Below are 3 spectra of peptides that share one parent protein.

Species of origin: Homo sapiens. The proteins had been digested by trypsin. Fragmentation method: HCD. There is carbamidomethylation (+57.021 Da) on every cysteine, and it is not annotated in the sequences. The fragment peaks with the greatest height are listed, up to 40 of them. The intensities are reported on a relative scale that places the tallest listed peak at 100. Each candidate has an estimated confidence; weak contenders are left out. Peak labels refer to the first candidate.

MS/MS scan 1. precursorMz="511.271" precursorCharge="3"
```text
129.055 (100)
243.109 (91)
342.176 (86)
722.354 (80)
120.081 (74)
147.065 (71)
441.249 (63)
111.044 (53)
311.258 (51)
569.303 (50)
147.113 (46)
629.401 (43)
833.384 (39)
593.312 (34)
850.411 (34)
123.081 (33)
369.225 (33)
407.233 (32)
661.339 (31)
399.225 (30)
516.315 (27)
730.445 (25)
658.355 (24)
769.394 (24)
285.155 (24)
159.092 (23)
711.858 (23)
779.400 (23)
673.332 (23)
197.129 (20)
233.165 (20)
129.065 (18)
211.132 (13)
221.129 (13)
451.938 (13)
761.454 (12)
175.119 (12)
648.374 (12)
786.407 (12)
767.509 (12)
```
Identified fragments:
| m/z | ion |
|---|---|
| 147.113 | y1 |
| 407.233 | y3 |
| 593.312 | y4 |
| 722.354 | y5 |
| 850.411 | y6 |
| 243.109 | b2 |
| 342.176 | b3 |
| 441.249 | b4 |
| 569.303 | b5 |
| 658.355 | y5-CH4SO |
| 833.384 | y6-NH3 |
| 159.092 | immonium W |
Possible sequences: {"NQVVQLQEWM[Oxidation]IK": "99%"}

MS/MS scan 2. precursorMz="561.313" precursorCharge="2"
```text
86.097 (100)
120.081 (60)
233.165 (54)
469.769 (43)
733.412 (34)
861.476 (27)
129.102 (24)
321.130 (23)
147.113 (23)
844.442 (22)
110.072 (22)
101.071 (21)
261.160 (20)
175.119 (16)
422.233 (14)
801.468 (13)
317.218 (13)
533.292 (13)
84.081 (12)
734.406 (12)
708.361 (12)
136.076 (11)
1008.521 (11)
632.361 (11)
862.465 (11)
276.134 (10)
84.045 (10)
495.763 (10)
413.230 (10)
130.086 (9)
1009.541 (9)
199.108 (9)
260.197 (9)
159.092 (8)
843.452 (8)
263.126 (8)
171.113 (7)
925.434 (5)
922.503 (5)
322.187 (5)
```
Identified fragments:
| m/z | ion |
|---|---|
| 147.113 | y1 |
| 260.197 | y2 |
| 317.218 | y3 |
| 533.292 | y5 |
| 632.361 | y6 |
| 733.412 | y7 |
| 861.476 | y8 |
| 261.160 | b2 |
| 129.102 | y1-H2O |
| 130.086 | y1-NH3 |
| 843.452 | y8-H2O |
| 844.442 | y8-NH3 |
| 422.233 | y8-H2O²⁺ |
| 495.763 | y9-H2O²⁺ |
| 233.165 | a2 |
| 171.113 | internal GL |
| 276.134 | internal FQ |
| 84.045 | immonium Q-NH3 |
| 84.081 | immonium K-NH3 |
| 86.097 | immonium L/I |
| 101.071 | immonium Q |
| 120.081 | immonium F |
Possible sequences: {"IFQTVTN[Deamidated]GLK": "99%"}

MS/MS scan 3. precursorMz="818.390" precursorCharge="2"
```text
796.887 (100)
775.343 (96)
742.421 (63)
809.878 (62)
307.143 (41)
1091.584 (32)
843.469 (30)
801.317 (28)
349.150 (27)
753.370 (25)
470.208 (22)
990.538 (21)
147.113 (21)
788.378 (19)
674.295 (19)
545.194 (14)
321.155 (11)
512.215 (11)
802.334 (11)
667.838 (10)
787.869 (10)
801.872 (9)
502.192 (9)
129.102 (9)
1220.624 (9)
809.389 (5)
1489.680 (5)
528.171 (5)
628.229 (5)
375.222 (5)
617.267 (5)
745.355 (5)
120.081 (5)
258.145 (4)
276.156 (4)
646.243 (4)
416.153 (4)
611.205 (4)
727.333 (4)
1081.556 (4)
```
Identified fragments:
| m/z | ion |
|---|---|
| 147.113 | y1 |
| 276.156 | y2 |
| 375.222 | y3 |
| 742.421 | y6 |
| 843.469 | y7 |
| 990.538 | y8 |
| 1091.584 | y9 |
| 1220.624 | y10 |
| 667.838 | y11²⁺ |
| 753.370 | y13²⁺ |
| 416.153 | b4 |
| 545.194 | b5 |
| 646.243 | b6 |
| 1489.680 | b13 |
| 129.102 | y1-H2O |
| 258.145 | y2-H2O |
| 528.171 | b5-NH3 |
| 628.229 | b6-H2O |
| 809.389 | precursor-H2O²⁺ |
| 809.878 | precursor-NH3²⁺ |
| 120.081 | immonium F |
Possible sequences: {"[Carbamyl]-SGNNETFTPNRVEK": "99%"}

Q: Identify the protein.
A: Mis18-binding protein 1 (MIS18BP1, Q6P0N0).

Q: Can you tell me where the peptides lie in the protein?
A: SGNNETFTPNRVEK (142-155), IFQTVTNGLK (369-378), NQVVQLQEWMIK (380-391).

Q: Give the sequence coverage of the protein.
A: 36 of 1132 residues (3%).